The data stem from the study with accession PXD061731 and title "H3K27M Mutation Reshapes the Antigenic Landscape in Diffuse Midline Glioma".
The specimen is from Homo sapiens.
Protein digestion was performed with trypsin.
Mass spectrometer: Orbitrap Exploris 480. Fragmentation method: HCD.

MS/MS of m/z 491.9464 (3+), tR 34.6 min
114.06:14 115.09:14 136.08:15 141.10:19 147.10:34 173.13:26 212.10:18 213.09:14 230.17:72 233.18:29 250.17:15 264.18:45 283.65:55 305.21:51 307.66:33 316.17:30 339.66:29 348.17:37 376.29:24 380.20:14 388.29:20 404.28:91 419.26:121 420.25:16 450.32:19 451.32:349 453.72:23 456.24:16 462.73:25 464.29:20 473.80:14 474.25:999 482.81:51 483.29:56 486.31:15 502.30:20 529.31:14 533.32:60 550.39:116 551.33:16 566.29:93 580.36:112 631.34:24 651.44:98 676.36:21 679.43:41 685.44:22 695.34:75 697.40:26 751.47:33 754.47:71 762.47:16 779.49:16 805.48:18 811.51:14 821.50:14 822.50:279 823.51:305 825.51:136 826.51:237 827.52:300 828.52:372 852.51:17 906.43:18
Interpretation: [+304.2071]-NM[+15.9949]EQTVK[+304.2071]
Match confidence: 99%
Molecular formula: C50[13C]14H110N12[15N]4O20S; Theoretical neutral mass: 1472.8154 Da; Mass error: +1.3 ppm; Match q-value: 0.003; Residues whose order the peaks leave open: none
Interpreted peaks: 305.21: intact tag | 419.26: b1 | 451.32: y1 | 502.30: b2-CH4SO | 550.39: y2 | 566.29: b2 | 631.34: b3-CH4SO | 651.44: y3 | 695.34: b3 | 762.47: y4-NH3 | 779.49: y4 | 906.43: b5-H2O